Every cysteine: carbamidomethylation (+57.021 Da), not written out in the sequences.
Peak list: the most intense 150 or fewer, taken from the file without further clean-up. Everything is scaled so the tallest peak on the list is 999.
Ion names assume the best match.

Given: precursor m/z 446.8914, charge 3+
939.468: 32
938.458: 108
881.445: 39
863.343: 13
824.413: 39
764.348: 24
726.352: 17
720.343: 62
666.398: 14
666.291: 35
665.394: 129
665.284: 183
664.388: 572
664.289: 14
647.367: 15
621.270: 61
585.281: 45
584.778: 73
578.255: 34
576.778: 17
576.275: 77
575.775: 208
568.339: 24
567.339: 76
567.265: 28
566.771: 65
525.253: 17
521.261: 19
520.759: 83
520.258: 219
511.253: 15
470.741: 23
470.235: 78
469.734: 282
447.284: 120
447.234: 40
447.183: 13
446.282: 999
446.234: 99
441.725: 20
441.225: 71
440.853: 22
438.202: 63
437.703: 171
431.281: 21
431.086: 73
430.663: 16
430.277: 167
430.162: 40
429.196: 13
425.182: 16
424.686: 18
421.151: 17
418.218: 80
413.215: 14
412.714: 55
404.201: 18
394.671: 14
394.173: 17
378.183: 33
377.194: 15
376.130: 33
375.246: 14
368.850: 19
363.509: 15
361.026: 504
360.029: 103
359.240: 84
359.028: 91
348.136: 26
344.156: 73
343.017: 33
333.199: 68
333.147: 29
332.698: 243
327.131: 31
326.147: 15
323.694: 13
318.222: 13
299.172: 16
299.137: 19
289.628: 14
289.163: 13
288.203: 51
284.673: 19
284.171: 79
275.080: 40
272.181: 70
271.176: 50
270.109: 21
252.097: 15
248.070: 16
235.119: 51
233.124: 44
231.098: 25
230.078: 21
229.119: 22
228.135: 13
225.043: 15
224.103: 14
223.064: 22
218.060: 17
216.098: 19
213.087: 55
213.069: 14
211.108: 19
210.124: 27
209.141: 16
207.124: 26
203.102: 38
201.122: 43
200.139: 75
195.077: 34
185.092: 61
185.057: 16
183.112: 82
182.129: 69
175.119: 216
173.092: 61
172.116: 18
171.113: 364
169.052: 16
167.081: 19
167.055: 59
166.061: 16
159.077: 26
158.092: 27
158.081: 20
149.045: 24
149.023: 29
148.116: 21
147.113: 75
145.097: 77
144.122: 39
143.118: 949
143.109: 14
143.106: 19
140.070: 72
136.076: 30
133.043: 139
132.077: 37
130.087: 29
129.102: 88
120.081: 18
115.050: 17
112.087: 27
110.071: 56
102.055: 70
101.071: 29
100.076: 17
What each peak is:
- 175.119: y1 +R
- 288.203: y2 +I
- 359.240: y3 +A
- 430.277: y4 +A
- 567.339: y5 +H
- 284.171: y5++
- 664.388: y6 +P
- 332.698: y6++
- 824.413: y7 +C
- 412.714: y7++
- 881.445: y8 +G
- 441.225: y8++
- 938.458: y9 +G
- 469.734: y9++
- 520.258: y10++ +T
- 584.778: y11++ +E
- 171.113: b2 +AV
- 158.092: y1-NH3
- 271.176: y2-NH3
- 647.367: y6-NH3
- 404.201: y7-NH3++
- 511.253: y10-H2O++
- 575.775: y11-H2O++
- 143.118: a2
- 115.050: internal GG
- 159.077: internal TG
- 201.122: internal VE-CO
- 203.102: internal ET-CO
- 207.124: internal PH-CO
- 211.108: internal VE-H2O
- 213.087: internal ET-H2O
- 216.098: internal TGG
- 218.060: internal GC
- 229.119: internal VE
- 231.098: internal ET
- 235.119: internal PH
- 275.080: internal GGC
- 376.130: internal TGGC
- 377.194: internal PHAA
- 102.055: E immonium
- 110.071: H immonium
- 112.087: R-NH3 immonium
- 133.043: C(cam) immonium
- 144.122: a2 iso1
- 172.116: b2 iso1
- 284.673: y5++ iso1
- 333.199: y6++ iso1
- 413.215: y7++ iso1
- 431.281: y4 iso1
- 441.725: y8++ iso1
- 470.235: y9++ iso1
- 470.741: y9++ iso2
- 520.759: y10++ iso1
- 521.261: y10++ iso2
- 568.339: y5 iso1
- 576.275: y11-H2O++ iso1
- 576.778: y11-H2O++ iso2
- 585.281: y11++ iso1
- 665.394: y6 iso1
- 666.398: y6 iso2
- 939.468: y9 iso1
Call: AVETGGCPHAAIR (prob. 99%)
Elemental formula: C55H91N19O18S; Calculated monoisotopic mass: 1337.6510 Da; Precursor mass error: +1.0 ppm; Bonds covered: 11 of 12; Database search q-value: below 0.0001; Taxon: Marchantia polymorpha; Residues whose order the peaks leave open: A1-V2

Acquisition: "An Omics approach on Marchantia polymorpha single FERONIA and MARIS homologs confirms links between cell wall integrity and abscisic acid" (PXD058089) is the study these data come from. Organism(s): Marchantia polymorpha. Peptides were produced with trypsin as the protease. Fragmentation: HCD; instrument: Q Exactive Plus.